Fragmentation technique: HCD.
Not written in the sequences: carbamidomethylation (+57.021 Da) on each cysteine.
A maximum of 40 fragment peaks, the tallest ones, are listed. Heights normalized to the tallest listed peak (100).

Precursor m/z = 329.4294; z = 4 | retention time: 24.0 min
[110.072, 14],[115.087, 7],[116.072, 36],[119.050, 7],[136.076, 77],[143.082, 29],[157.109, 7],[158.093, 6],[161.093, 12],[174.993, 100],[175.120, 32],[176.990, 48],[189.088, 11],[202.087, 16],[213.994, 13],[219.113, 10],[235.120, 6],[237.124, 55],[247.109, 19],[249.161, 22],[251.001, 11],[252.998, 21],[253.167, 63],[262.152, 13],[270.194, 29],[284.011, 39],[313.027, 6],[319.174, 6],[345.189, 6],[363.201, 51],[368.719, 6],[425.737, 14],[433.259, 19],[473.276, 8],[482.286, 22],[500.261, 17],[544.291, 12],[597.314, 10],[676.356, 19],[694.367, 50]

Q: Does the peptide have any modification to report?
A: Nope.

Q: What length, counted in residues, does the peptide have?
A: Its length is 11 residues.

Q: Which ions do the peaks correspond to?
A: {"y1": 175.12, "y2": 262.15, "y3": 363.20, "y4": 500.26, "y5": 597.31, "y6": 694.37, "y7++": 425.74, "y8++": 482.29, "b2": 189.09, "y1-H2O": 157.11, "y1-NH3": 158.09, "y3-H2O": 345.19, "y6-H2O": 676.36, "y8-H2O++": 473.28, "a2": 161.09, "internal YLR": 433.26, "Imm-H": 110.07, "Imm-Y": 136.08}

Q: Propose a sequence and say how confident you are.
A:
* STYLRPPHTSR - 99%

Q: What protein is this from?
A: Lysophospholipid acyltransferase LPCAT4 (LPCAT4, Q643R3), residues 484 to 494.